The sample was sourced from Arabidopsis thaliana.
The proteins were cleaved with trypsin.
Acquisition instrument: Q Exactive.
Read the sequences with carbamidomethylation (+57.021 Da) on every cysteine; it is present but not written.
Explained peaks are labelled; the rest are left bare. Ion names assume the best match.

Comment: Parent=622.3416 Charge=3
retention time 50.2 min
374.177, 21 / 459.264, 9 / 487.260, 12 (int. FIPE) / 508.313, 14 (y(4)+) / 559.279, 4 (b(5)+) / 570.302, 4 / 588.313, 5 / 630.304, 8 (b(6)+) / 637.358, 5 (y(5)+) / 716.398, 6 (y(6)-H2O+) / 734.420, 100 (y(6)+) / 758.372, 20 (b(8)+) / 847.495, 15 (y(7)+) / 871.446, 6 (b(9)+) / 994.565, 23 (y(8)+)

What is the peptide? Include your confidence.
WAMLGAAGIFIPEFLTK (confidence 0.99)